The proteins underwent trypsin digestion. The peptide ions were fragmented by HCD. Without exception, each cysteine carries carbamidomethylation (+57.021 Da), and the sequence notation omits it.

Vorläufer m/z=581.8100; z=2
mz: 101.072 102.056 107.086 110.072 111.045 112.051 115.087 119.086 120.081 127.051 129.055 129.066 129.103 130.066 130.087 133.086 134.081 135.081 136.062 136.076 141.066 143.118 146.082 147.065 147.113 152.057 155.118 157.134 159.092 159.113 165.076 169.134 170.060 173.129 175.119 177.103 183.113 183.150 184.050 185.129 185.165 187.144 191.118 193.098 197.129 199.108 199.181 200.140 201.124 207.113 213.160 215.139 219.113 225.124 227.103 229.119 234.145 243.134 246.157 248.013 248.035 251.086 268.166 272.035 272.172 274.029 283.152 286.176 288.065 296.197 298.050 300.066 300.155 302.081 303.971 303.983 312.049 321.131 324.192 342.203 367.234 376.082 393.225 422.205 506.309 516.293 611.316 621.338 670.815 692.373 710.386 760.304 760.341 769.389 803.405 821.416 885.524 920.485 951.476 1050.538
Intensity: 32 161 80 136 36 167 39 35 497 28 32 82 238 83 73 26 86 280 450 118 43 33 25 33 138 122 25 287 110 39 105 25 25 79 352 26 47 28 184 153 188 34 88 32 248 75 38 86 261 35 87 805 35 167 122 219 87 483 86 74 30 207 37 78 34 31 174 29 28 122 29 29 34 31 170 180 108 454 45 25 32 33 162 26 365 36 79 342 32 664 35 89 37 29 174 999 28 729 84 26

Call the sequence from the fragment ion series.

Charge 2+ and m/z 581.8100 put the neutral mass of the precursor at 1161.605 Da.

Stepping through the y ions from the C-terminus, beginning from water plus a proton (19.018):
y1 175.119: +156.101 = R
y2 246.157: +71.038 = A
y3 393.225: +147.068 = F
y4 506.309: +113.084 = L/I
y5 621.338: +115.029 = D
y6 692.373: +71.035 = A
y7 821.416: +129.043 = E
y8 920.485: +99.069 = V
From the end of the y ladder to the whole peptide (MH+): 242.13 = a gap that may be E + L/I, or K + N (this step gives no order)

b-ion ladder, read starting at the N-terminus, from a single proton (1.007):
b2 243.134: +242.127 = a gap that may be E + L/I, or K + N (this step gives no order)
b3 342.203: +99.069 = V

These singly charged ions give only part of the sequence: [gap 242.127]VEADLFAR. Each L may be isoleucine.

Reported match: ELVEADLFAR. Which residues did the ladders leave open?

242.127: EL, 242.127 by calculation
The whole peptide comes to 1161.603 Da, against 1161.605 measured.

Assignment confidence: 99%
Interpreted peaks: 175.119 is y1 | 246.157 is y2 | 393.225 is y3 | 506.309 is y4 | 621.338 is y5 | 692.373 is y6 | 821.416 is y7 | 920.485 is y8 | 243.134 is b2 | 342.203 is b3 | 803.405 is y7-18 | 225.124 is b2-18 | 324.192 is b3-18 | 102.056 is a1 | 215.139 is a2 | 185.165 is LV-28 internal | 191.118 is FA-28 internal | 201.124 is VE-28 internal | 213.160 is LV internal | 219.113 is FA internal | 229.119 is VE internal | 300.155 is VEA internal | 120.081 is immonium F